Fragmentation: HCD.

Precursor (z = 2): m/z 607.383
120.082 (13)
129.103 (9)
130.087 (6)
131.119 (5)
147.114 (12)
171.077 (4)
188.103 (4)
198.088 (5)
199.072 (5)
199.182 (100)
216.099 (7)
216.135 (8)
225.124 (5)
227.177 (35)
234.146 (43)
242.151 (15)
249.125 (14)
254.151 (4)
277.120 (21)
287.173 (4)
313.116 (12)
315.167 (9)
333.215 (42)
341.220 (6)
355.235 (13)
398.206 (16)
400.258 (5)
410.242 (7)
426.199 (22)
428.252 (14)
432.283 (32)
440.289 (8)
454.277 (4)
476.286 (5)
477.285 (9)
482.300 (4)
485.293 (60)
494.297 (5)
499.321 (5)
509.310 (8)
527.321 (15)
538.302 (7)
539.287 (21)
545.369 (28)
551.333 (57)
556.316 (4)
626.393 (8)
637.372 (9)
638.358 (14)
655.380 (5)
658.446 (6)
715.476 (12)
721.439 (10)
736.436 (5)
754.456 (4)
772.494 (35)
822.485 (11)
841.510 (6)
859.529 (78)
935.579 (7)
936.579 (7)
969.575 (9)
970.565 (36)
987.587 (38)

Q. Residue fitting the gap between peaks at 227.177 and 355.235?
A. gap=128.058; residue=glutamine (Q); residue mass=128.059

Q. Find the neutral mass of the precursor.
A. From (m/z − 1.00728) × 2 we get 1212.751 Da.

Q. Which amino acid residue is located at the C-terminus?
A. K, lysine.

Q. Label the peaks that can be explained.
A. 129.103 -> y1-H2O, 130.087 -> y1-NH3, 147.114 -> y1, 188.103 -> QS-CO internal, 198.088 -> QS-H2O internal, 199.182 -> a2, 216.099 -> QS internal, 216.135 -> y2-H2O, 227.177 -> b2, 234.146 -> y2, 242.151 -> LQ internal, 315.167 -> SGGL internal, 333.215 -> y3, 341.220 -> GGLL internal, 355.235 -> b3, 432.283 -> y4, 485.293 -> y10-H2O^2+, 494.297 -> y10^2+, 538.302 -> b6-H2O, 539.287 -> b6-NH3, 545.369 -> y5, 556.316 -> b6, 715.476 -> y7, 772.494 -> y8, 841.510 -> y9-H2O, 859.529 -> y9, 969.575 -> y10-H2O, 970.565 -> y10-NH3, 987.587 -> y10

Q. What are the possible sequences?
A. {"LLQSGGLLVVSK": "near certain"}